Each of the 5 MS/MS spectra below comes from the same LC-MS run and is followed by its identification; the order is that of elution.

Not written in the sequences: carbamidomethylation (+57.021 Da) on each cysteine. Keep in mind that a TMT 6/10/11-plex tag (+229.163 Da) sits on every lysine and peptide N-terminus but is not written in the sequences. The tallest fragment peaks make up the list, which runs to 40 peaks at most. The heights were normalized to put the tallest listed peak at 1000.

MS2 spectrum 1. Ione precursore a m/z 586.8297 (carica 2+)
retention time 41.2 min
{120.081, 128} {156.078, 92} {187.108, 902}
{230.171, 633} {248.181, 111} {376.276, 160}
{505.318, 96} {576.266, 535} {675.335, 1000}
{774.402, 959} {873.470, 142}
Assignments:
* 187.108 = y(2)
* 576.266 = b(3)
* 675.335 = b(4)
* 774.402 = b(5)
* 873.470 = b(6)
* 230.171 = tag ion
Sequence: GCEVVVIPA
Estimated confidence: 99%

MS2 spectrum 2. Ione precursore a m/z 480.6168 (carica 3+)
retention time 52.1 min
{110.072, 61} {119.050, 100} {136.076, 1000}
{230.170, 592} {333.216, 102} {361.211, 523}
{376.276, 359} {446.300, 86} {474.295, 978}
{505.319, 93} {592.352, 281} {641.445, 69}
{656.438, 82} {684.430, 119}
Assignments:
* 376.276 = y(1)
* 505.319 = y(2)
* 592.352 = y(3)
* 361.211 = b(1)
* 474.295 = b(2)
* 684.430 = b(4)
* 333.216 = a(1)
* 446.300 = a(2)
* 656.438 = a(4)
* 136.076 = imm. Y
* 230.170 = tag ion
Sequence: MLPIYSEK via the M+1 peak
Estimated confidence: 99%

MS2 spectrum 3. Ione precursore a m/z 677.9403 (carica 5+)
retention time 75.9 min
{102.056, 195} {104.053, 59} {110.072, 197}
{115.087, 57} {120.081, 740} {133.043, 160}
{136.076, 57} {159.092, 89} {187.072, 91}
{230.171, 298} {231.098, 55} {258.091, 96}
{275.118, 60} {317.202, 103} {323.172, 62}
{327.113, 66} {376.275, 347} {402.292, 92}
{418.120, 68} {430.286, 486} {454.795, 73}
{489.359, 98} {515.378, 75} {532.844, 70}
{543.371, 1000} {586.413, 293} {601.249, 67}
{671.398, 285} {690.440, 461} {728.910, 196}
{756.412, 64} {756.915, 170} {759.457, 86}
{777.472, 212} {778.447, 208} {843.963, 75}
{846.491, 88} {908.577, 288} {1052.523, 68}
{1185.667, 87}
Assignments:
* 376.275 = y(1)
* 489.359 = y(2)
* 586.413 = y(3)
* 908.577 = y(6)
* 454.795 = y(6)++
* 532.844 = y(7)++
* 671.398 = y(9)++
* 728.910 = y(10)++
* 778.447 = y(11)++
* 843.963 = y(12)++
* 1052.523 = y(15)++
* 317.202 = b(1)
* 430.286 = b(2)
* 543.371 = b(3)
* 690.440 = b(4)
* 777.472 = b(5)
* 759.457 = b(5)-H2O
* 846.491 = b(6)-H2O
* 402.292 = a(2)
* 515.378 = a(3)
* 187.072 = int. EG
* 231.098 = int. ET
* 258.091 = int. PC
* 323.172 = int. PPQ
* 418.120 = int. PCC
* 102.056 = imm. E
* 104.053 = imm. M
* 120.081 = imm. F
* 133.043 = imm. C(cam)
* 136.076 = imm. Y
* 230.171 = tag ion
Sequence: SLLFSSEGETPCCMVDNYRPPQPLK via the M+2 peak
Estimated confidence: 99%

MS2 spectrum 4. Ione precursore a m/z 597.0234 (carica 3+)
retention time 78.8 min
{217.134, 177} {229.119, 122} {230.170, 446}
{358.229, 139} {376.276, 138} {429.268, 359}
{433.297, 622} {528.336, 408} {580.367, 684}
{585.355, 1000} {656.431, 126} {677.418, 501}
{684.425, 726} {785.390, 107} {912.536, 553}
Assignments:
* 376.276 = y(1)
* 433.297 = y(2)
* 580.367 = y(3)
* 677.418 = y(4)
* 358.229 = b(1)
* 429.268 = b(2)
* 528.336 = b(3)
* 585.355 = b(4)
* 684.425 = b(5)
* 912.536 = b(7)
* 656.431 = a(5)
* 229.119 = int. ID
* 230.170 = tag ion
Sequence: QAVGVIDLSPFGK
Estimated confidence: 99%

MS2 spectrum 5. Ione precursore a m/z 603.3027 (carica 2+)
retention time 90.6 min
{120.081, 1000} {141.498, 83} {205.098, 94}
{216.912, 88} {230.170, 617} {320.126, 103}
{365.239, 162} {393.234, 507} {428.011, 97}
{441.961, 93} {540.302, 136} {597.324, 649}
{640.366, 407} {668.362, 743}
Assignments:
* 393.234 = b(1)
* 540.302 = b(2)
* 597.324 = b(3)
* 668.362 = b(4)
* 365.239 = a(1)
* 640.366 = a(4)
* 205.098 = int. FG
* 320.126 = int. FGD
* 120.081 = imm. F
* 230.170 = tag ion
Sequence: YFGAFGDLS
Estimated confidence: 95%

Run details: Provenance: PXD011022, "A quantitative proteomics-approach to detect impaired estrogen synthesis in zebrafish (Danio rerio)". Sample: Danio rerio. Conditions of this sample: material: liver; time: 21 days exposure. Protein cleavage by trypsin. Measured on Q Exactive.